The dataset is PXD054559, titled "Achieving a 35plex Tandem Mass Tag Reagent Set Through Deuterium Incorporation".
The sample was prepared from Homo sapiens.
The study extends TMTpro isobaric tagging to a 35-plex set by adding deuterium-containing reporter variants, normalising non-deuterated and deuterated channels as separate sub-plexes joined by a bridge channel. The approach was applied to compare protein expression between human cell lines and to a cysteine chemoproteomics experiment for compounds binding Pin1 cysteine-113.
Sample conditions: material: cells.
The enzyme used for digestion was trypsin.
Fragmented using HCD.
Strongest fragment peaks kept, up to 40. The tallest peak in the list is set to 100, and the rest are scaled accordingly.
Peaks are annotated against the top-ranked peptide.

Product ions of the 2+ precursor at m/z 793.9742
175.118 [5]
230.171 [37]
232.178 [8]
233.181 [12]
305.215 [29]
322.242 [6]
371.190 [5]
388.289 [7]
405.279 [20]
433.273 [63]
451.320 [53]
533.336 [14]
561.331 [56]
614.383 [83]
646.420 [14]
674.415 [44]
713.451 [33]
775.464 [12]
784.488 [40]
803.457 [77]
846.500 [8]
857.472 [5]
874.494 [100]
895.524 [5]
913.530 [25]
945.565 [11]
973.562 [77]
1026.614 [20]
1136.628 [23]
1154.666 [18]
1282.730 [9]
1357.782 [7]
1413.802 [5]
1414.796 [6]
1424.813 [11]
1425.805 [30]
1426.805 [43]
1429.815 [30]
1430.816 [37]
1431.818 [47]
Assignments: 451.320: y(1); 614.383: y(2); 713.451: y(3); 784.488: y(4); 913.530: y(5); 1026.614: y(6); 1154.666: y(7); 433.273: b(1); 561.331: b(2); 674.415: b(3); 803.457: b(4); 874.494: b(5); 973.562: b(6); 1136.628: b(7); 895.524: y(5)-H2O; 857.472: b(5)-NH3; 405.279: a(1); 533.336: a(2); 646.420: a(3); 775.464: a(4); 846.500: a(5); 945.565: a(6); 371.190: int(QLE); 305.215: intact tag
Best match: (tmtpro)-QQLEAVYK(tmtpro)
Certainty: 0.99
Not ruled out: n/a
PTMs: a TMTpro tag on the N-terminus and a TMTpro tag on K8; Share of listed intensity explained: 73%; Bond coverage: 7 of 7; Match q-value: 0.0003; Source protein: Activating transcription factor 7-interacting protein 1 (ATF7IP, Q6VMQ6); Protein positions: 24-31; Organism: Homo sapiens; Order taken from the database: none